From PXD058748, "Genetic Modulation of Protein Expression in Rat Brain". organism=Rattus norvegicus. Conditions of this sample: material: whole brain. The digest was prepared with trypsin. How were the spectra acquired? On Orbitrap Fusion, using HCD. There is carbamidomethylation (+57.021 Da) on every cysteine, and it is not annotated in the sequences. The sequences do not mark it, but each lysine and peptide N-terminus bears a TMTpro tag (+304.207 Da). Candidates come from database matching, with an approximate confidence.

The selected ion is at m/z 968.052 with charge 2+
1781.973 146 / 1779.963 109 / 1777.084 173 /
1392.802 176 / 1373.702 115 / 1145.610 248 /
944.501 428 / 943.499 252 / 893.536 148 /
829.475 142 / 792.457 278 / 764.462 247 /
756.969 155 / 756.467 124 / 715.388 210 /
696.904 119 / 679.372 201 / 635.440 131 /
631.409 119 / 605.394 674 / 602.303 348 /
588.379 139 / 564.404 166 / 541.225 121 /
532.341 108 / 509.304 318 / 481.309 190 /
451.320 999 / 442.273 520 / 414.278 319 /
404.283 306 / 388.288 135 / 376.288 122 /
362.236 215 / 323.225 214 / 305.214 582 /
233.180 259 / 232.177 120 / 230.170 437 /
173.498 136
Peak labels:
y1 +K: 451.32
y2 +I: 564.40
y3 +A: 635.44
y6 +SGN: 893.54
b1 +H: 442.27
b2 +C: 602.30
b3 +I: 715.39
b5 +LD: 943.50
a1: 414.28
whole tag: 305.21
Best hit: HCILDVSGNAIK (confidence 99%)
Molecular formula: C72[13C]14H145N19[15N]4O24S
Backbone bonds with an ion: 8 of 11
Neutral mass: 1934.089 Da
Order not shown by the fragments: L4-D5, S7-N9